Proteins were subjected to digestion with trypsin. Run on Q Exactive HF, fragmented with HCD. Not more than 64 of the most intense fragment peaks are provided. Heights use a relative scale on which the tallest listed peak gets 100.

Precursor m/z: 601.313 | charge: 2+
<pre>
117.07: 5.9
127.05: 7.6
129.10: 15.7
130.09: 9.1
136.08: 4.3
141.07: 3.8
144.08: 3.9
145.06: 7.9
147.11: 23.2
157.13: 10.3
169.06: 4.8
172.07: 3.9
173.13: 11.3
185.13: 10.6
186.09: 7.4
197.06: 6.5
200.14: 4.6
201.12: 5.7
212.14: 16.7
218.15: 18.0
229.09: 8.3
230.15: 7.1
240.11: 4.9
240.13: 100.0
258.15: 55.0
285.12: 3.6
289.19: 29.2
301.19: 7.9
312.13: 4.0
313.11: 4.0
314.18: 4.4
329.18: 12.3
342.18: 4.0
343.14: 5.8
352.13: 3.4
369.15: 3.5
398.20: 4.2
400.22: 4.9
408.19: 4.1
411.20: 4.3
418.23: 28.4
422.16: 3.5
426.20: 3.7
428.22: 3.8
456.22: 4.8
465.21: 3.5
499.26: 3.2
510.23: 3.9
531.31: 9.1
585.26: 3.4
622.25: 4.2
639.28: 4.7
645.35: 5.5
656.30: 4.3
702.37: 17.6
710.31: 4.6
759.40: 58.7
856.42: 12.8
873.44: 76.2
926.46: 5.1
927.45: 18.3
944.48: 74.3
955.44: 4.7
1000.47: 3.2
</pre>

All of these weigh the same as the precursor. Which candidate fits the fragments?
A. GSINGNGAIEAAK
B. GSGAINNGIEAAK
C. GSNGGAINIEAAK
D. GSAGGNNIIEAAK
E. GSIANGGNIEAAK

Option E. Counting the matched b and y ions gives 8 for A, 7 for B, 7 for C, 6 for D and 13 for E.

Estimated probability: 99%
Ions assigned: 147.11 -> y1, 218.15 -> y2, 289.19 -> y3, 418.23 -> y4, 531.31 -> y5, 645.35 -> y6, 702.37 -> y7, 759.40 -> y8, 873.44 -> y9, 944.48 -> y10, 145.06 -> b2, 258.15 -> b3, 329.18 -> b4, 129.10 -> y1-H2O, 130.09 -> y1-NH3, 200.14 -> y2-H2O, 201.12 -> y2-NH3, 400.22 -> y4-H2O, 314.18 -> y6-H2O²⁺, 856.42 -> y9-NH3, 428.22 -> y9-H2O²⁺, 926.46 -> y10-H2O, 927.45 -> y10-NH3, 127.05 -> b2-H2O, 240.13 -> b3-H2O, 426.20 -> b5-NH3, 117.07 -> a2, 230.15 -> a3, 301.19 -> a4, 144.08 -> int. NG-CO, 157.13 -> int. IA-CO, 172.07 -> int. NG, 185.13 -> int. IA, 186.09 -> int. AN, 229.09 -> int. NGG, 342.18 -> int. GGNI, 343.14 -> int. NGGN